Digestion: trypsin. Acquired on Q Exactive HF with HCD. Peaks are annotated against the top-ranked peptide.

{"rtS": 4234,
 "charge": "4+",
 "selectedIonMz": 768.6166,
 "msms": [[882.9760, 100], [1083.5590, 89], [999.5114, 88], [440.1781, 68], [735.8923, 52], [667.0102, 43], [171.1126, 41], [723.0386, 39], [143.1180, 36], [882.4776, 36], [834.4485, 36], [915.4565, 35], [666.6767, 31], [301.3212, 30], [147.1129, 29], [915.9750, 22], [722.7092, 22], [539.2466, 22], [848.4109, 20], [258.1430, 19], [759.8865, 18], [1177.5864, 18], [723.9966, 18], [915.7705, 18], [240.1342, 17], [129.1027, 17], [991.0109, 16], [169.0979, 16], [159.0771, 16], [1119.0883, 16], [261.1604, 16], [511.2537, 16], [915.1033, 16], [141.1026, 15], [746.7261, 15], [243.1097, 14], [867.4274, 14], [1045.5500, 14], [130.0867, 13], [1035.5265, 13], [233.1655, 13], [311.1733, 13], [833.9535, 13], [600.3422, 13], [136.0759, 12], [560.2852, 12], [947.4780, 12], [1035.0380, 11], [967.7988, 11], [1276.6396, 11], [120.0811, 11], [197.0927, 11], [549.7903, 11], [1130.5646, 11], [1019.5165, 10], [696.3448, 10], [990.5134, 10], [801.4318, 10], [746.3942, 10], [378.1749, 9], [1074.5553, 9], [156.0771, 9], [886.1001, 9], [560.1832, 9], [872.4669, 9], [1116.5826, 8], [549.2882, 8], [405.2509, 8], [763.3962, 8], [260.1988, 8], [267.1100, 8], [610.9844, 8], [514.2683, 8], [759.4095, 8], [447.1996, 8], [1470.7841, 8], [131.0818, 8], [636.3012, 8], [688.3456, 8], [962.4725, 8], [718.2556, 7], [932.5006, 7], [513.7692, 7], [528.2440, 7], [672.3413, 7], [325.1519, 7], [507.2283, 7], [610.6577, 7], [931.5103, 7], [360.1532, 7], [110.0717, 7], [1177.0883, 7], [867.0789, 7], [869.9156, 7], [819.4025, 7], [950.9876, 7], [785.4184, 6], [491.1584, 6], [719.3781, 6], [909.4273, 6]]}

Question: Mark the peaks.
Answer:
147.1129	y1+ +K
260.1988	y2+ +I
867.4274	y7+
1470.7841	y12+
735.8923	y12++
915.4565	y15++ +PFN[Deamidated]
610.6577	y15+++
950.9876	y16++ +A
999.5114	y17++ +P
666.6767	y17+++
1035.0380	y18++ +A
1083.5590	y19++ +P
722.7092	y19+++
1119.0883	y20++ +A
746.3942	y20+++
867.0789	y24+++
886.1001	y25+++ +G
915.1033	y26+++ +S
967.7988	y28+++ +SA
171.1126	b2+ +VA
258.1430	b3+ +S
129.1027	y1-H2O+
130.0867	y1-NH3+
991.0109	y17-NH3++
240.1342	b3-H2O+
311.1733	b4-H2O+
143.1180	a2+
360.1532	int PFN[Deamidated]
528.2440	int PAPFN[Deamidated]
110.0717	imm H
120.0811	imm F
136.0759	imm Y
667.0102	y17+++ isotope
723.0386	y19+++ isotope
746.7261	y20+++ isotope

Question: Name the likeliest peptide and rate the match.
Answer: VASASGGSCDAPAPAPFN[Deamidated]HRPGRPYCPFIK (0.85) / another sequence or form (0.15)

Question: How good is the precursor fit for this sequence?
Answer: The theoretical m/z is 768.6208, which gives an error of -5.5 ppm.